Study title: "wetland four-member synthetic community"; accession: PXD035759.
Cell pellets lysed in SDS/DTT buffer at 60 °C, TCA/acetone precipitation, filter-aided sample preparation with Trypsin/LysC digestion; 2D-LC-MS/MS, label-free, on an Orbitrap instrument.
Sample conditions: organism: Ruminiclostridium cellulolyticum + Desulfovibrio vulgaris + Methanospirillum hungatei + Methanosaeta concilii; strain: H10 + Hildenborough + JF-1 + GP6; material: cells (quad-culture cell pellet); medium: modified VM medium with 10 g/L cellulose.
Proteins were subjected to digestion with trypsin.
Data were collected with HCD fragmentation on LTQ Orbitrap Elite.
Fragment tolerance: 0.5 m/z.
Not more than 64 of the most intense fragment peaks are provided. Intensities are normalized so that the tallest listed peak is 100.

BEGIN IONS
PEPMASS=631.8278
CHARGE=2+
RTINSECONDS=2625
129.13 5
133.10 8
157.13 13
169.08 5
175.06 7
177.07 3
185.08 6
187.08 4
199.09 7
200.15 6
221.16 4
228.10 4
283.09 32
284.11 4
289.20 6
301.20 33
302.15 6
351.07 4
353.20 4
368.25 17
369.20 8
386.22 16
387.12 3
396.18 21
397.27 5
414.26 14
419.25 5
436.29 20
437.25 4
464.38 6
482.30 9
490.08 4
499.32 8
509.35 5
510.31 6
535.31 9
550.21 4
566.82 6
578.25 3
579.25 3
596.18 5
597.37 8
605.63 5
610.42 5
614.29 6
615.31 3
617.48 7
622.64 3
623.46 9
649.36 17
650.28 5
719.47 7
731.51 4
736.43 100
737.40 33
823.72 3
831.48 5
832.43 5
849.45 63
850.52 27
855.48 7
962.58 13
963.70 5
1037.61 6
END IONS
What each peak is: 175.06: y_1 +R | 289.20: y_2 +N | 436.29: y_3 +F | 535.31: y_4 +V | 649.36: y_5 +N | 736.43: y_6 +S | 849.45: y_7 +L | 962.58: y_8 +L | 187.08: b_2 +EG | 301.20: b_3 +N | 414.26: b_4 +L | 614.29: b_6 +LS | 157.13: y_1-H2O | 419.25: y_3-NH3 | 719.47: y_6-NH3 | 831.48: y_7-H2O | 832.43: y_7-NH3 | 169.08: b_2-H2O | 283.09: b_3-H2O | 396.18: b_4-H2O | 509.35: b_5-H2O | 510.31: b_5-NH3 | 597.37: b_6-NH3 | 386.22: a_4 | 499.32: a_5 | 437.25: y_3 13C | 650.28: y_5 13C | 737.40: y_6 13C | 850.52: y_7 13C | 963.70: y_8 13C
Potential peptides:
#1 EGNLLSNVFNR - near certain
Mods: none
Elemental formula: C54H87N17O18
Backbone bonds with an ion: 9 of 10
Neutral mass: 1261.641 Da
Residues the ladder does not order: E1-G2